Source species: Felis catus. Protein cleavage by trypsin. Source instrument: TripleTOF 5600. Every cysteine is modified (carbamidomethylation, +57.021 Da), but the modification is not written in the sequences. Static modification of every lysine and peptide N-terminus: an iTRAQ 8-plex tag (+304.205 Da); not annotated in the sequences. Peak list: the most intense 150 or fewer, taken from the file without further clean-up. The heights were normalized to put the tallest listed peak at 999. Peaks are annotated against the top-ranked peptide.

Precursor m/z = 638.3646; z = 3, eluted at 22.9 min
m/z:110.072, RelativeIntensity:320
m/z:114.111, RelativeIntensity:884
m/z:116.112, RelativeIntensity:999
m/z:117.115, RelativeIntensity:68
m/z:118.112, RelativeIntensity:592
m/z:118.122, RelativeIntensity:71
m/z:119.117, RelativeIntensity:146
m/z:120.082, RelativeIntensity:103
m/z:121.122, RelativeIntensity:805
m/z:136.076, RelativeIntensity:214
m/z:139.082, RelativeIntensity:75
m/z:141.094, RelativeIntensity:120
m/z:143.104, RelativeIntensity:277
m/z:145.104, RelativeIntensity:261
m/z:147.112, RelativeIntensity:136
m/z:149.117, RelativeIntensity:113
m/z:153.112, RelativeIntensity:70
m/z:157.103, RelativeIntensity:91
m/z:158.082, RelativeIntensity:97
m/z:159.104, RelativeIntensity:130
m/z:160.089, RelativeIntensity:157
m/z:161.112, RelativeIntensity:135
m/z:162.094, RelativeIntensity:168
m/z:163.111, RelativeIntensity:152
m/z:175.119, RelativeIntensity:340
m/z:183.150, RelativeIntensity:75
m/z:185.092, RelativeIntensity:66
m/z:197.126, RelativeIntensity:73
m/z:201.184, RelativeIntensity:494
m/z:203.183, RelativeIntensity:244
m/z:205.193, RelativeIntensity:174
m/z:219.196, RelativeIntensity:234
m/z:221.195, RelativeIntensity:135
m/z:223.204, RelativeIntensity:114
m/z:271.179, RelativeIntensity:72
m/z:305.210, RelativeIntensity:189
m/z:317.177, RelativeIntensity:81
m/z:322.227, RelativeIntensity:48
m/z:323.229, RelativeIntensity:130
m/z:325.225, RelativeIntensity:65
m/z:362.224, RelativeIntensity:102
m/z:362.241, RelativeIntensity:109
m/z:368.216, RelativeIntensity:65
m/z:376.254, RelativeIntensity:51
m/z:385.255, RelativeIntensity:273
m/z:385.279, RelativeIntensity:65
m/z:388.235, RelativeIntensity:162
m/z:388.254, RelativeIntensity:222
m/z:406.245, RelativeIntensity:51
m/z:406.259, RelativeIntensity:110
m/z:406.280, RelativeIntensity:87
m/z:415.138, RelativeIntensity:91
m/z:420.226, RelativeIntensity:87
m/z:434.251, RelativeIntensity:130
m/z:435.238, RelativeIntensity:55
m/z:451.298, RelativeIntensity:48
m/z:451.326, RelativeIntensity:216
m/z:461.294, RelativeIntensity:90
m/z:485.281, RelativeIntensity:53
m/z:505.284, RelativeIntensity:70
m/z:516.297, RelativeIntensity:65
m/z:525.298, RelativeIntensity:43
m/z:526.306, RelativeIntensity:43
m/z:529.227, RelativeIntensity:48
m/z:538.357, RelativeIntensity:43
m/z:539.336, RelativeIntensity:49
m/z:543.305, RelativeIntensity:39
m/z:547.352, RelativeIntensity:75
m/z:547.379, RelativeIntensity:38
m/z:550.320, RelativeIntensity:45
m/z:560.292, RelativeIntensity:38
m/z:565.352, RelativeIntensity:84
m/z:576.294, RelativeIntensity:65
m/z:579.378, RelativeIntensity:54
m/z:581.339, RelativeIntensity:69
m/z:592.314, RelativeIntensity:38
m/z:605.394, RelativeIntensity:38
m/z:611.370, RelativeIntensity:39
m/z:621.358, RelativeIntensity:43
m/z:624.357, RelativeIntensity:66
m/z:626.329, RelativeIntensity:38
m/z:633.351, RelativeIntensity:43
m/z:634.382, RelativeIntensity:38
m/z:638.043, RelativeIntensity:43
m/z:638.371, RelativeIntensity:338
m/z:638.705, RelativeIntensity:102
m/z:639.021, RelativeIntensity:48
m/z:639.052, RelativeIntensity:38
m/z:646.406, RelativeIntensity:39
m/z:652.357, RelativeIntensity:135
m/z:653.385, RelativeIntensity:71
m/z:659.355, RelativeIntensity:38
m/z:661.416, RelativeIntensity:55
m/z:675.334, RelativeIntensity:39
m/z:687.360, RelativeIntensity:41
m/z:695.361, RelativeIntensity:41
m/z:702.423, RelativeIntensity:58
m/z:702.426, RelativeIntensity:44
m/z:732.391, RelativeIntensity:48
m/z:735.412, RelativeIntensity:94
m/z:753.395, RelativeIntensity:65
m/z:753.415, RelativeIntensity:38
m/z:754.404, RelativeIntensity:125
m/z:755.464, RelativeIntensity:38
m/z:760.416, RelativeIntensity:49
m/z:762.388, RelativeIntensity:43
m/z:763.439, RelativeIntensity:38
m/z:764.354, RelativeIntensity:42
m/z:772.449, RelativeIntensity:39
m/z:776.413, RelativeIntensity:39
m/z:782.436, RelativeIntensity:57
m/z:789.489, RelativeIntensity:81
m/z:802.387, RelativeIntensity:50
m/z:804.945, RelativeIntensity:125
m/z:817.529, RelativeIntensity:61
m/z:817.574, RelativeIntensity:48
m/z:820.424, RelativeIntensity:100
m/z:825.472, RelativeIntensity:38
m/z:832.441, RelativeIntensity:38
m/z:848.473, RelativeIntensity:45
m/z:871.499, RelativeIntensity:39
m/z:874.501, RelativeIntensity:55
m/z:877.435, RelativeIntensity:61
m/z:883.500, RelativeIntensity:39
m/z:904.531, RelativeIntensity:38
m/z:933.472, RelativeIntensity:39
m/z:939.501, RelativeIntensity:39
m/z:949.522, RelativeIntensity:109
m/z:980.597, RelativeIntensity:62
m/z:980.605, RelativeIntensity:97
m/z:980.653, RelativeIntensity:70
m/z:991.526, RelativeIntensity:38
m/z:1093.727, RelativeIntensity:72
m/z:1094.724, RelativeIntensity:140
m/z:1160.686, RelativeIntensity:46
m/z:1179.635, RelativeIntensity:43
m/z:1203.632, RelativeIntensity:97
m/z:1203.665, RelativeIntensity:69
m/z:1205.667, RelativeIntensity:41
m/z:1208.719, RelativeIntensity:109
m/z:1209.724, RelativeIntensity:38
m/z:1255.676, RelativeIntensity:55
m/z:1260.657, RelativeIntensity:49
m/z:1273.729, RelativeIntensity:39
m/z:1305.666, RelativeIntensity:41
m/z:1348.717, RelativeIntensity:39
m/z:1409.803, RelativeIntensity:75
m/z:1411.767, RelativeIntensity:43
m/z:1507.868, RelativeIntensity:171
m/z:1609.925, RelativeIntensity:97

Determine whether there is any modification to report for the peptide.
None.

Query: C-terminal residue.
Lysine, i.e. K.

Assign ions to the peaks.
* 116.112 = tag reporter
* 114.111 = tag reporter
* 121.122 = tag reporter
* 118.112 = tag reporter
* 110.072 = imm H
* 451.326 = y1
* 136.076 = imm Y
* 305.210 = cleaved tag
* 119.117 = tag reporter
* 652.357 = b3
* 434.251 = b1
* 406.259 = a1
* 949.522 = b6
* 735.412 = b4-18
* 565.352 = y2
* 118.122 = tag reporter
* 505.284 = b2
* 117.115 = tag reporter
* 624.357 = a3
* 753.395 = b4
* 702.423 = y3
* 1160.686 = y7
* 848.473 = y4-17
* 1348.717 = b9
* 832.441 = b5-18

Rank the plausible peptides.
EAFTPVVYHNK
Confidence in the match: 98%

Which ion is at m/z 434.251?
The ion at m/z 434.251 is b1, corresponding to the first residue (E), charge 1+.

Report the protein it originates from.
Dedicator of cytokinesis 6 (DOCK6, A0ABI7YRB7), residues 589 to 599.

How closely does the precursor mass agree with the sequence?
Since the calculated m/z is 638.3629, the error works out to +2.7 ppm.